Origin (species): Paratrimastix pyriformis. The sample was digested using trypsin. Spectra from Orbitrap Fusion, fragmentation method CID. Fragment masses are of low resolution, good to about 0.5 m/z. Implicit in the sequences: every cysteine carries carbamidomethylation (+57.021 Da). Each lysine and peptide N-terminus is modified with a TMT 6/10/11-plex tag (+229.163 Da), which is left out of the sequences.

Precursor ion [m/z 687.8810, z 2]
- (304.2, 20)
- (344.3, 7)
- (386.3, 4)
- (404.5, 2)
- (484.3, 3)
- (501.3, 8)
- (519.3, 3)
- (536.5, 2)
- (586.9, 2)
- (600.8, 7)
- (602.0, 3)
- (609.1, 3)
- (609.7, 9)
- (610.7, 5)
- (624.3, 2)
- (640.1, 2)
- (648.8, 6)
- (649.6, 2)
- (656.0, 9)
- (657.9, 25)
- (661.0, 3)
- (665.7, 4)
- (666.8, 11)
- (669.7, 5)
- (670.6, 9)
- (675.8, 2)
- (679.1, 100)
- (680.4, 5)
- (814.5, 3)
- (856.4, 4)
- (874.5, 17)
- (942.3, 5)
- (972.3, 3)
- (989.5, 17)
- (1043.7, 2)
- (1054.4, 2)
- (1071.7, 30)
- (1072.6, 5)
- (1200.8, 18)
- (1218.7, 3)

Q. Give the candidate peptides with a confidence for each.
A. RDTVIQEER - 99%

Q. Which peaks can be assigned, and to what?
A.
304.2 y2+
386.3 b1+
484.3 b2-NH3+
501.3 b2+
679.1 prec-H2O++
814.5 b5+
856.4 y7-H2O+
874.5 y7+
989.5 y8+
1043.7 a7+
1071.7 b7+
1072.6 b7+ isotope
1200.8 b8+

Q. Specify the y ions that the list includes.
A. y2, y7 and y8.